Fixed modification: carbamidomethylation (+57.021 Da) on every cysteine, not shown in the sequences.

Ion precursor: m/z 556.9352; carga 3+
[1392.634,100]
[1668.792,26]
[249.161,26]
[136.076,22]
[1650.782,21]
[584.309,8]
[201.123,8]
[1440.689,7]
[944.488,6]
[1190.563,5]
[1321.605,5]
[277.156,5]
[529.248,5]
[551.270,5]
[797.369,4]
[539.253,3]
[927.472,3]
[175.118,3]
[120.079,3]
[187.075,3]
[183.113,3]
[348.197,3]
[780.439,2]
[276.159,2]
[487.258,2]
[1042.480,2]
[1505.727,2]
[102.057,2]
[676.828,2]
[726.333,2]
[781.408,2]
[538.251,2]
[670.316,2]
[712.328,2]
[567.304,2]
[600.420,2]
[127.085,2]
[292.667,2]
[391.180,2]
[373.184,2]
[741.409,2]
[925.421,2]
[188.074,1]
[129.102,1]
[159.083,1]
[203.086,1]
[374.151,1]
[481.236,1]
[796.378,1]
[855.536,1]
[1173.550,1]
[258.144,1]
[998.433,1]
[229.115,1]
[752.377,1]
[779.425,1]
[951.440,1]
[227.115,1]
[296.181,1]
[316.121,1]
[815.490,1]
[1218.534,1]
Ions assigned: y1 +R = 175.118, y7 = 944.488, y9 +MD = 1190.563, y10 +M = 1321.605, y11 +A = 1392.634, y12 +I = 1505.727, b2 +YI = 277.156, b3 +A = 348.197, y7-NH3 = 927.472, y8-NH3 = 1042.480, y9-NH3 = 1173.550, a2 = 249.161, prec = 1668.792, internal-AM = 203.086, immonium Y = 136.076
Best candidate: YIAMMDLQERNER, good, 95%
Error: +4.7 ppm
Bonds covered: 6 of 12
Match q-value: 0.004
Neutral mass: 1667.784 Da

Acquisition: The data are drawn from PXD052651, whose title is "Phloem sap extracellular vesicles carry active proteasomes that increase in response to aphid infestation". Derived from Cucumis melo var. momordica. Sample conditions: material: phloem sap extracellular vesicles. Digestion: trypsin. Measurements were performed with TripleTOF 5600 as the instrument.